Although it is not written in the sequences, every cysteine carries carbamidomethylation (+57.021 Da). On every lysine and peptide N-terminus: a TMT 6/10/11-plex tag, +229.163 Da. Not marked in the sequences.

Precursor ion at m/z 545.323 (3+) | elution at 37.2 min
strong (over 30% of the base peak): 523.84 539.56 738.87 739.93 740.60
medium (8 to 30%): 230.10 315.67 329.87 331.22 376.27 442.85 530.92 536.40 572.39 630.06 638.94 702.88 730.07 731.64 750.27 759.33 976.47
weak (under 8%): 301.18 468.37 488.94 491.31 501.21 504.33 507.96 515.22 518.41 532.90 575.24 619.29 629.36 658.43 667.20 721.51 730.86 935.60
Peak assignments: 376.27: y1 +K, 491.31: y2 +D, 619.29: y3 +Q, 750.27: y4 +M, 976.47: y6 +PE, 488.94: y6 2+, 301.18: b1 +A, 658.43: b2 +K, 329.87: b2 2+, 442.85: b4 2+ +PE, 572.39: b6 2+ +MQ, 630.06: b7 2+ +D, 539.56: precursor-H2O 3+
Candidate peptides:
- AKPEMQDK | 99%
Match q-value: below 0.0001

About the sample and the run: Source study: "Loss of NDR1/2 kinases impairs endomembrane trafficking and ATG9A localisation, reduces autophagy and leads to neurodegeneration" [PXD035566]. The sample was sourced from Mus musculus. Sample details: strain: C57BL/6J background; material: hippocampus; time: postnatal day 20; extract: total proteome (phospho-enrichment flow-through), high-pH reversed-phase fraction; tmt mix: 5 control and 5 Ndr1/2 double knockout hippocampi; fraction: high-pH fraction 4. Digestion protease: trypsin. The mass spectrometer used was Orbitrap Eclipse, with CID as the fragmentation method. Fragments were measured at unit resolution, so match them within 0.5 m/z.